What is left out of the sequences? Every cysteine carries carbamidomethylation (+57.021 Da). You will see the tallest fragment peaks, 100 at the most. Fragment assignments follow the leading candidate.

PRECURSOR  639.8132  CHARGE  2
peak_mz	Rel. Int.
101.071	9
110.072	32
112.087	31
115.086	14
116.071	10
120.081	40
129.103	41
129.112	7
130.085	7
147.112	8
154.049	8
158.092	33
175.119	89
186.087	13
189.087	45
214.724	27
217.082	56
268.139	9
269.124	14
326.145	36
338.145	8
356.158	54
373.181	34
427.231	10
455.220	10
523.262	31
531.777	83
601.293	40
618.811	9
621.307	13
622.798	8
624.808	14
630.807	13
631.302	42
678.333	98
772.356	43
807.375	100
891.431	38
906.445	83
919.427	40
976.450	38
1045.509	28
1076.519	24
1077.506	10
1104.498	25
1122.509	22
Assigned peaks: 101.071 -> immonium Q; 112.087 -> immonium R-NH3; 120.081 -> immonium F; 129.112 -> immonium R; 158.092 -> y1-NH3; 175.119 -> y1; 186.087 -> int GQ; 189.087 -> a2; 217.082 -> b2; 356.158 -> b3-NH3; 373.181 -> b3; 455.220 -> b4-NH3; 523.262 -> y10-NH3²⁺; 531.777 -> y10²⁺; 601.293 -> b5; 621.307 -> y6; 630.807 -> p-H2O²⁺; 631.302 -> p-NH3²⁺; 678.333 -> y7; 772.356 -> b8; 807.375 -> y8; 891.431 -> a9; 906.445 -> y9; 919.427 -> b9; 976.450 -> b10; 1045.509 -> y10-NH3; 1076.519 -> a11; 1104.498 -> b11
Top candidate: SERVEGGGFGQR
P(correct): 0.99
Modified residues: none
Formula: C52H83N19O19
Theoretical neutral mass: 1277.6113 Da
Share of listed intensity explained: 80%
Protein match: Hyaluronan/mRNA-binding protein domain-containing protein (DPMN_092745, A0A9D4R0C1)
Order taken from the database: S1-E2

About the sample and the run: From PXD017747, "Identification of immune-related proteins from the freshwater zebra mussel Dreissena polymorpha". Organism: Dreissena polymorpha. The peptides come from proteins digested with trypsin. Instrument used: Q Exactive HF.